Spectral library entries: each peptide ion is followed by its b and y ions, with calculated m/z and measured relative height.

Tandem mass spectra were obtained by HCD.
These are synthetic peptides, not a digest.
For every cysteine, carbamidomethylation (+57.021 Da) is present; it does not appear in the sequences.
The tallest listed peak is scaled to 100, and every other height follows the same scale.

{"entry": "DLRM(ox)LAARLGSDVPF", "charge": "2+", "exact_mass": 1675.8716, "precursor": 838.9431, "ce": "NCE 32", "msms": [[166.086, 2, "y1"], [229.118, 2, "b2"], [263.139, 62, "y2"], [362.207, 3, "y3"], [385.219, 10, "b3"], [472.261, 3, "b8++"], [600.830, 16, "b11++"], [658.343, 100, "b12++"], [707.877, 16, "b13++"], [716.376, 2, "b6"], [724.888, 3, "y13++"], [756.404, 3, "b14++"], [781.430, 83, "y14++"], [961.510, 3, "y9"], [1032.547, 3, "y10"], [1145.631, 5, "y11"], [1292.667, 2, "y12"]]}

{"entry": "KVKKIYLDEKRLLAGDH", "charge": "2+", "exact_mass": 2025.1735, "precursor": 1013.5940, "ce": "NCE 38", "msms": [[156.077, 100, "y1"], [228.171, 84, "b2"], [271.104, 16, "y2"], [328.125, 32, "y3"], [356.266, 58, "b3"], [399.162, 47, "y4"], [484.361, 37, "b4"], [512.246, 16, "y5"], [597.445, 26, "b5"], [625.330, 21, "y6"], [771.917, 11, "y13++"], [781.432, 16, "y7"], [909.526, 53, "y8"], [1038.569, 63, "y9"], [1153.596, 42, "y10"], [1266.680, 47, "y11"], [1429.743, 95, "y12"], [1542.828, 47, "y13"], [1670.922, 16, "y14"]]}

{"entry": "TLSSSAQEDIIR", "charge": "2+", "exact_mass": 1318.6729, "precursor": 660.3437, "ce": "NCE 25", "msms": [[175.119, 7, "y1"], [215.139, 58, "b2"], [288.203, 7, "y2"], [302.171, 14, "b3"], [387.211, 1, "y6++"], [389.203, 2, "b4"], [401.287, 5, "y3"], [466.246, 5, "y8++"], [476.235, 2, "b5"], [509.762, 2, "y9++"], [516.314, 7, "y4"], [547.272, 2, "b6"], [553.278, 25, "y10++"], [609.820, 4, "y11++"], [645.357, 14, "y5"], [675.331, 1, "b7"], [773.415, 23, "y6"], [804.373, 1, "b8"], [844.452, 22, "y7"], [919.400, 1, "b9"], [931.484, 23, "y8"], [1018.516, 25, "y9"], [1032.484, 1, "b10"], [1105.548, 100, "y10"]]}

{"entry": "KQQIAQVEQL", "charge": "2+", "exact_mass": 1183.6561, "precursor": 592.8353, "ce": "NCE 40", "msms": [[132.102, 58, "y1"], [257.161, 28, "b2"], [260.160, 36, "y2"], [285.174, 12, "b5++"], [349.203, 12, "b6++"], [385.219, 45, "b3"], [398.737, 3, "b7++"], [498.303, 55, "b4"], [569.341, 69, "b5"], [697.399, 100, "b6"], [796.468, 42, "b7"], [925.510, 15, "b8"]]}